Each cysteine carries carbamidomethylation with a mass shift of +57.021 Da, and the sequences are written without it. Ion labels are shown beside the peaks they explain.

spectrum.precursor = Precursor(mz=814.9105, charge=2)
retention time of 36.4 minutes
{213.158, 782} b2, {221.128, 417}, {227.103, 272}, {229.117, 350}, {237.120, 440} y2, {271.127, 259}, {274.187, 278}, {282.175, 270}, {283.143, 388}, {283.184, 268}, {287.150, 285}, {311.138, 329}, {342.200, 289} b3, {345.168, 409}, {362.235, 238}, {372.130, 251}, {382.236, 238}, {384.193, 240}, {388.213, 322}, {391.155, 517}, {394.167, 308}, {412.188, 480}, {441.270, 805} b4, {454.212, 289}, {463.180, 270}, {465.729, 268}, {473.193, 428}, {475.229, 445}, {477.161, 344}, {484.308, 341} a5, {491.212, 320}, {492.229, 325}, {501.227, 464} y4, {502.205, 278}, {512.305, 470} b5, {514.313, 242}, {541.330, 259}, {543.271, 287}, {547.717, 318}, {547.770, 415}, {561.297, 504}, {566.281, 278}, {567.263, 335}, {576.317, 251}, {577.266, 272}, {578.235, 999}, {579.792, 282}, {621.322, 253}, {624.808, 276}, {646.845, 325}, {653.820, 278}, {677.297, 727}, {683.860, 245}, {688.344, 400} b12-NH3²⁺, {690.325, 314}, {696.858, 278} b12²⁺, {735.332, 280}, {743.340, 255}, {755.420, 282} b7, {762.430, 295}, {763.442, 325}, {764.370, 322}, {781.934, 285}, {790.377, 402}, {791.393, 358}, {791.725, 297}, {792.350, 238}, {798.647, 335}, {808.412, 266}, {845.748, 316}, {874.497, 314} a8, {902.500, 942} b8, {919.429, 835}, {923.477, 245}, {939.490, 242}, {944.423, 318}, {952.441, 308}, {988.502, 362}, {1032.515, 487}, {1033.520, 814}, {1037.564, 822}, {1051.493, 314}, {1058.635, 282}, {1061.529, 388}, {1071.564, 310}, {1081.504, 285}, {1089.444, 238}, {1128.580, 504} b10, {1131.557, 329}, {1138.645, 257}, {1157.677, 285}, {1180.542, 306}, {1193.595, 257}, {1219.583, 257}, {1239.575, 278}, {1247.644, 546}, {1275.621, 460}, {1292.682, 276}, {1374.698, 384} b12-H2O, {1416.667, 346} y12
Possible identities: {"VLEVAKDFPEYTFA": "near certain, 99%"}
Mods: none | Formula: C78H113N15O23 | Precursor mass error: -4.3 ppm | Protein match: Protein disulfide-isomerase A4 (Pdia4, P08003) | Protein positions: 431-444 | Precursor neutral mass: 1627.806 Da

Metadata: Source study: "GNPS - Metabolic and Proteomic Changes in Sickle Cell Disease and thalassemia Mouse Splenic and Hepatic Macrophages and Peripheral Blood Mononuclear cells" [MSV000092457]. The sample derives from Mus musculus. Enzyme: trypsin. Instrument: timsTOF Pro 2.